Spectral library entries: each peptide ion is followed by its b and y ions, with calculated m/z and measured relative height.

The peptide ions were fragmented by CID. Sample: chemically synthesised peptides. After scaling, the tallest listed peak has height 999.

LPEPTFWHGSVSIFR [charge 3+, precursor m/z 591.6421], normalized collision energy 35
175.119 2 y1
211.144 55 b2
218.139 1 y3^2
261.655 6 y4^2
311.190 3 y5^2
322.187 22 y2
340.187 92 b3
354.706 1 y6^2
435.271 24 y3
437.239 3 b4
451.746 54 y8^2
504.751 113 b8^2
522.303 83 y4
533.261 35 b9^2
538.287 7 b5
544.785 64 y9^2
576.777 42 b10^2
618.320 64 y10^2
621.372 32 y5
626.311 21 b11^2
668.844 67 y11^2
669.828 21 b12^2
685.356 5 b6
708.404 112 y6
717.370 999 y12^2
726.370 8 b13^2
765.425 170 y7
781.891 265 y13^2
830.418 220 y14^2
871.435 11 b7
902.484 17 y8
1008.494 4 b8
1088.564 7 y9
1235.632 1 y10
1336.680 1 y11
1433.732 1 y12

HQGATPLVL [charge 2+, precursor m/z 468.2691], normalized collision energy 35
132.102 1 y1
197.595 1 b4^2
231.170 32 y2
266.125 1 b2
296.646 2 b6^2
323.146 1 b3
344.254 1 y3
353.188 43 b7^2
394.183 46 b4
402.722 999 b8^2
441.307 50 y4
495.231 57 b5
542.355 5 y5
592.284 1 b6
613.392 1 y6
670.413 1 y7
705.368 151 b7
798.472 1 y8
804.436 120 b8

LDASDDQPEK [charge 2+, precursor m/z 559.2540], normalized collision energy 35
229.118 500 b2
276.155 33 y2
300.155 195 b3
366.164 10 y6^2
373.208 933 y3
387.187 87 b4
409.680 7 y7^2
445.199 237 y8^2
501.267 216 y4
502.214 197 b5
616.294 223 y5
617.241 227 b6
731.321 430 y6
745.300 468 b7
818.353 486 y7
842.353 12 b8
889.390 999 y8
971.395 138 b9
1004.417 164 y9

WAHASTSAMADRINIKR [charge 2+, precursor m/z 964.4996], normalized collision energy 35
303.214 14 y2
395.183 126 b3
416.298 26 y3
466.220 84 b4
472.208 3 b9^2
493.299 4 y8^2
530.341 42 y4
553.252 53 b5
558.819 3 y9^2
565.240 11 b11^2
594.338 12 y10^2
643.291 380 b12^2
643.425 380 y5
654.299 54 b6
688.377 24 y12^2
731.893 41 y13^2
741.331 77 b7
756.854 28 b14^2
767.412 97 y14^2
799.526 999 y6
812.369 112 b8
813.396 115 b15^2
835.941 258 y15^2
871.460 61 y16^2
877.444 133 b16^2
914.553 27 y7
943.409 239 b9
985.590 7 y8
1014.446 95 b10
1116.631 23 y9
1129.473 683 b11
1187.668 17 y10
1274.700 26 y11
1285.574 65 b12
1375.747 14 y12
1398.658 36 b13
1462.779 15 y13
1512.701 35 b14
1533.817 9 y14
1625.785 45 b15
1753.880 620 b16

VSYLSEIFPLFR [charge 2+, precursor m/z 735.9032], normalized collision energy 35
322.187 23 y2
350.171 61 b3
435.271 95 y3
461.263 16 y7^2
463.255 97 b4
532.324 583 y4
550.287 92 b5
561.321 26 y9^2
642.853 248 y10^2
679.330 999 b6
679.393 999 y5
686.369 36 y11^2
792.414 715 b7
792.477 715 y6
921.519 536 y7
939.482 184 b8
1008.551 557 y8
1036.535 11 b9
1121.635 114 y9
1149.619 15 b10
1284.699 19 y10
1296.688 43 b11
1371.731 4 y11

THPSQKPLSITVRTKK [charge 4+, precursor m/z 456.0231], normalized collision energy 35
138.108 1 y2^2
147.113 11 y1
178.124 9 y4^3
211.147 10 y5^3
212.103 1 b4^2
227.122 1 b6^3
239.114 186 b2
266.682 1 y4^2
275.208 3 y2
276.132 1 b5^2
282.524 1 y7^3
297.168 1 b8^3
316.216 2 y5^2
326.179 1 b9^3
336.167 3 b3
340.180 8 b6^2
349.229 1 y9^3
363.873 1 b10^3
366.740 3 y6^2
381.580 67 y10^3
388.706 9 b7^2
397.556 2 b11^3
423.199 16 b4
423.282 16 y7^2
424.278 14 y11^3
430.579 10 b12^3
445.248 35 b8^2
466.798 10 y8^2
466.965 10 y12^3
488.764 4 b9^2
495.975 15 y13^3
528.326 999 y14^3
532.357 9 y4
551.257 22 b5
571.866 151 y10^2
574.012 17 y15^3
595.830 4 b11^2
631.425 5 y5
635.914 13 y11^2
679.352 16 b6
699.943 10 y12^2
723.415 1 b13^2
732.473 7 y6
743.459 12 y13^2
776.405 2 b7
845.557 1 y7
860.515 1 y15^2
889.489 1 b8
932.589 2 y8
976.521 1 b9
1089.605 1 b10
1142.726 1 y10

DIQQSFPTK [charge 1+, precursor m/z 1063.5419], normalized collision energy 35
345.213 630 y3
357.177 111 b3
485.235 129 b4
492.282 519 y4
572.267 316 b5
579.314 501 y5
707.372 236 y6
719.336 249 b6
816.389 20 b7
835.431 237 y7
917.436 55 b8
948.515 999 y8

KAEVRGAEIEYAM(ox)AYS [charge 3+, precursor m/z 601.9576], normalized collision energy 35
200.139 1 b2
269.113 28 y2
321.190 1 b6^2
329.182 7 b3
340.150 14 y3
421.230 22 b8^2
428.250 17 b4
477.772 39 b9^2
487.186 40 y4
542.293 36 b10^2
558.223 196 y5
584.352 237 b5
623.825 35 b11^2
641.373 7 b6
659.344 75 b12^2
712.410 25 b7
721.286 31 y6
732.861 259 b13^2
768.380 999 b14^2
802.867 40 y14^2
838.385 127 y15^2
841.453 29 b8
849.911 348 b15^2
850.329 214 y7
954.537 3 b9
963.413 4 y8
1083.579 1 b10
1092.455 1 y9
1246.643 2 b11
1317.680 1 b12